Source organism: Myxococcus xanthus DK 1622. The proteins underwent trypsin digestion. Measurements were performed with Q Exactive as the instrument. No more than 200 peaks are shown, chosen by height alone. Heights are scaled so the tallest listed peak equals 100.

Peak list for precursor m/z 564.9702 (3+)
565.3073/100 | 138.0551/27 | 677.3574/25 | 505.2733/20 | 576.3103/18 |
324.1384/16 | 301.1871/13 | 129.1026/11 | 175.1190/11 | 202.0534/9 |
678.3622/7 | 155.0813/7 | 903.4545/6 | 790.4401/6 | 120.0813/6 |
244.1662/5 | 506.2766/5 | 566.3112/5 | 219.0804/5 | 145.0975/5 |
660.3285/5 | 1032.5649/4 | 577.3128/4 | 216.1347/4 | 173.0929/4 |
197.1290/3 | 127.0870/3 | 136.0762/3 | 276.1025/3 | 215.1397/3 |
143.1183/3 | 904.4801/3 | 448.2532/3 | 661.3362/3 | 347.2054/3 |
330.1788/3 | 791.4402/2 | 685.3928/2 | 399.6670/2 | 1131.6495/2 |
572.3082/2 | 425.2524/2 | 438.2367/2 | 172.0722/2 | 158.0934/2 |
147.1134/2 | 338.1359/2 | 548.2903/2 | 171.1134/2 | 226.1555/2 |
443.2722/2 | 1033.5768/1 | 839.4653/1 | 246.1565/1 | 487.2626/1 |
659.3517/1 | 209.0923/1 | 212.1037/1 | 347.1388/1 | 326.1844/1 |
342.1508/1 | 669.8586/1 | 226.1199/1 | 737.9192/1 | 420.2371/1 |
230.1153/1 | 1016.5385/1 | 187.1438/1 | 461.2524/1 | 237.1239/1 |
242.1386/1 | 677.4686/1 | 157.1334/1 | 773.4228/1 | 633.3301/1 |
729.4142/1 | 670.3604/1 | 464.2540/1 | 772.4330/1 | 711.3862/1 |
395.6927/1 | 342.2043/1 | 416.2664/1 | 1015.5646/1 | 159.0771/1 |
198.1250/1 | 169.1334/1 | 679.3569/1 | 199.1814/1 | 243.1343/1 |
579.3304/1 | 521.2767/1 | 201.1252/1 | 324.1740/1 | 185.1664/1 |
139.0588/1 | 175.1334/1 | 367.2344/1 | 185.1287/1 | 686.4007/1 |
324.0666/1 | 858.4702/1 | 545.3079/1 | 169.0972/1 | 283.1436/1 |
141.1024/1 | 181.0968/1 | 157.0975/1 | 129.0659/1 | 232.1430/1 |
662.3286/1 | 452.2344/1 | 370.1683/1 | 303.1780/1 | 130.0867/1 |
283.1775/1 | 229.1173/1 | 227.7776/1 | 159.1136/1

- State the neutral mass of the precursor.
  Taking the proton mass 1.00728 off the m/z and then multiplying by 3 gives 1691.889 Da.

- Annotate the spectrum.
  y1 +R 175.12, y2 +A 246.16, y3 +T 347.21, y4 +T 448.25, y5 +G 505.27, y6 +A 576.31, y7 +T 677.36, y8 +L 790.44, y10 +EL 1032.56, y11 +V 1131.65, y15++ 737.92, b2 +AM[+15.9949] 219.08, b3 +G 276.10, b4 +A 347.14, b8++ 395.69, b9 +L 903.45, b9++ 452.23, b10 +L 1016.54, y1-NH3 158.09, y3-NH3 330.18, y5-H2O 487.26, y7-H2O 659.35, y7-NH3 660.33, y8-H2O 772.43, y8-NH3 773.42, y15-NH3++ 729.41, b2-CH4SO 155.08, b3-CH4SO 212.10, b9-CH4SO 839.47, int TAG 230.12, int VEL 342.20, y5 iso1 506.28, y6 iso1 577.31, y7-NH3 iso1 661.34, y7 iso1 678.36, y8 iso1 791.44, y10 iso1 1033.58

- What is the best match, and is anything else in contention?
  1. AM[+15.9949]GASKVELLTAGTTAR (99%)

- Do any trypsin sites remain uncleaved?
  1 altogether: after K6.

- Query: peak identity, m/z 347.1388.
  The peak at m/z 347.1388 belongs to b4, i.e. the first 4 residues (AMGA), charge 1+.

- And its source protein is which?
  Lipoprotein (MXAN_6720, Q1CXN6), residues 75 to 91.

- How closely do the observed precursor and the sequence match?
  The m/z should be 564.9698 in theory, so the error is +0.7 ppm.